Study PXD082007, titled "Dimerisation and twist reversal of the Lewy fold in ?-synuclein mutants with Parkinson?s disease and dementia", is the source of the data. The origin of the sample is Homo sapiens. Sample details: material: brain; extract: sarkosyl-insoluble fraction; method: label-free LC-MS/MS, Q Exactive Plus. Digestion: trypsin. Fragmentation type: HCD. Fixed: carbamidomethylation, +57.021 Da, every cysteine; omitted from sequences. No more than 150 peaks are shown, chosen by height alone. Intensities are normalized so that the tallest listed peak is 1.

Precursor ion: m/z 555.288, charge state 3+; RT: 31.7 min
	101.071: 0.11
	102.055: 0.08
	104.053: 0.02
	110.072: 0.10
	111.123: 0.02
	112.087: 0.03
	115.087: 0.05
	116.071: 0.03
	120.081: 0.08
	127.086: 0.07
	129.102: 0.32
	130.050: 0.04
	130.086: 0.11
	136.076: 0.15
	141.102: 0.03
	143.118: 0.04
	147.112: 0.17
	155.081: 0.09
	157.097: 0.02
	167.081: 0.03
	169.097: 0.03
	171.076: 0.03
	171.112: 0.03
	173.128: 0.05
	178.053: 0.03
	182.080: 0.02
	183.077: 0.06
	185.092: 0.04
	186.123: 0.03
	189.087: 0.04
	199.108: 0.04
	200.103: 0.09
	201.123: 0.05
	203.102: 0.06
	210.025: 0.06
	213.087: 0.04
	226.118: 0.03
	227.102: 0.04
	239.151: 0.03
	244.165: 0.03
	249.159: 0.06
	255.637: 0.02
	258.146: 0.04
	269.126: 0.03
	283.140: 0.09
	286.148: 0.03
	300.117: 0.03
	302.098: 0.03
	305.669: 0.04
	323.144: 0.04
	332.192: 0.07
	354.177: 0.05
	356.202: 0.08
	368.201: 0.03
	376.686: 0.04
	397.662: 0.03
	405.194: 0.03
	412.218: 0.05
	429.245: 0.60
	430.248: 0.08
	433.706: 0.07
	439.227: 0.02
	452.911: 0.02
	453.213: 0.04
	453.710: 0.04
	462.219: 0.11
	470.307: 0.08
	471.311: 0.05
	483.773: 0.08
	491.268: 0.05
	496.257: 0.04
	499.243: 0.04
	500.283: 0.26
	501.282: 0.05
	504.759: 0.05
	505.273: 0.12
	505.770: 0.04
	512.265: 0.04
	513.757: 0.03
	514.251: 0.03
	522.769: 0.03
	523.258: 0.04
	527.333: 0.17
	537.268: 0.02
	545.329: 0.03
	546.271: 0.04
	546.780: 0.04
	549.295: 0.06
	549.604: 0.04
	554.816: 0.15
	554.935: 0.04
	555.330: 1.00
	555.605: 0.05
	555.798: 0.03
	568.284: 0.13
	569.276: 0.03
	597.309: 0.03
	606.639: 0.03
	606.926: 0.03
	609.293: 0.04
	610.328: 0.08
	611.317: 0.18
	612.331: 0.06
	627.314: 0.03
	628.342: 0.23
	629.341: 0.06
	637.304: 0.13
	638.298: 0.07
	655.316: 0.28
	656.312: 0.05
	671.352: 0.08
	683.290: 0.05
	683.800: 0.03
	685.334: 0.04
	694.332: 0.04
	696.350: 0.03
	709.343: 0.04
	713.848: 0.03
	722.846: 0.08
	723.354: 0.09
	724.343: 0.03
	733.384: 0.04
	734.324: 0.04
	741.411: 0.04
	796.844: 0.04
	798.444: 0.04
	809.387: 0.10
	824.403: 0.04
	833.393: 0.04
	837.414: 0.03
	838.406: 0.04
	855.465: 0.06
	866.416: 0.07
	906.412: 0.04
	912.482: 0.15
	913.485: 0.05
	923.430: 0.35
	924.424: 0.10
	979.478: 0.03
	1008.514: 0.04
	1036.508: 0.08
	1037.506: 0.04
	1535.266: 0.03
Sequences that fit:
- AQRPDSPGGGLQAPGQK	99%
Mods: none
Elemental formula: C69H114N24O24
Calculated mass: 1662.8438 Da
Explained intensity: 51%
Bonds covered: 13 of 16
From protein: Intracellular hyaluronan-binding protein 4 (HABP4, Q5JVS0)
Protein's organism: Homo sapiens
Measured neutral mass: 1662.842 Da
Termini: one end was not made by the enzyme
Order not fixed by the main ion series: A1-Q2, P4-D5, G15-Q16
Peak assignments: 101.071 is Imm-Q, 112.087 is Imm-R-NH3, 127.086 is internal-PG-CO, 129.102 is y1-H2O, 130.086 is y1-NH3, 141.102 is internal-AP-CO, 143.118 is internal-GL-CO, 147.112 is y1, 155.081 is internal-PG, 157.097 is internal-SP-CO, 167.081 is internal-SP-H2O, 169.097 is internal-AP, 171.112 is internal-GL, 183.077 is b2-NH3, 185.092 is internal-SP, 200.103 is b2, 213.087 is internal-PD, 226.118 is internal-APG, 258.146 is y2-NH3, 269.126 is internal-PGGG, 283.140 is internal-PGQ, 300.117 is internal-PDS, 332.192 is y3, 354.177 is internal-QAPG, 356.202 is b3, 376.686 is b7^2, 405.194 is b8^2, 412.218 is y4-NH3, 429.245 is y4, 430.248 is y4 M+1, 433.706 is b9^2, 453.213 is b10-H2O^2, 462.219 is b10^2, 500.283 is y5, 501.282 is y5 M+1, 505.273 is y11^2, 549.604 is parent-NH3^3, 568.284 is b5, 611.317 is y6-NH3, 627.314 is a6, 628.342 is y6, 629.341 is y6 M+1, 637.304 is b6-H2O, 655.316 is b6, 798.444 is y8, 809.387 is b8, 855.465 is y9, 866.416 is b9, 906.412 is b10-NH3, 912.482 is y10, 913.485 is y10 M+1, 923.430 is b10, 1008.514 is a11, 1036.508 is b11, 1037.506 is b11 M+1